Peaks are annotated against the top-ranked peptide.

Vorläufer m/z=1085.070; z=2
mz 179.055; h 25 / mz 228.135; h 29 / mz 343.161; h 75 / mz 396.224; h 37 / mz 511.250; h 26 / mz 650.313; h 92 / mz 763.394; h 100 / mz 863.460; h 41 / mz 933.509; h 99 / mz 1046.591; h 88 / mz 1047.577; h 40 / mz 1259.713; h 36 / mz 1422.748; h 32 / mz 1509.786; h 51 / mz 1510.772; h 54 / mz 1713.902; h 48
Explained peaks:
| m/z | ion |
|---|---|
| 650.31 | y7 |
| 763.39 | y8 +L |
| 933.51 | y10 +AV |
| 1046.59 | y11 +I |
| 1259.71 | y13 +NV |
| 1422.75 | y14 +Y |
| 1509.79 | y15 +S |
| 1713.90 | y17 +GF |
| 228.14 | b2 +LN |
| 343.16 | b3 +D |
Sequence: LNDLGFSYNVIAVLGSQSSGK
How sure: firm
Alternatives: none in contention
Mods: none; Chemical formula: C96H153N25O32; Monoisotopic mass: 2168.1113 Da; Explained intensity: 75%; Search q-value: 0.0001; Neutral mass: 2168.125 Da

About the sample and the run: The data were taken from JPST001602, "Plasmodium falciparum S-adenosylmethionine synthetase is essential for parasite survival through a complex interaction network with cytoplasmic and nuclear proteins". Biotin labelling (50 µM); streptavidin bead enrichment; SP3 tryptic digestion; nanoLC on HSS-T3 C18 with a 40-min gradient; Orbitrap Exploris 480 positive-mode DDA Top10; label-free quantification in MaxQuant; three technical replicates. The sample: organism: Plasmodium falciparum; strain: NF54; extract: streptavidin pull-down of biotinylated proteins; method: nanoLC-MS/MS Orbitrap Exploris 480 DDA positive mode. Protease for the digest: trypsin. MS2 fragmentation method: HCD.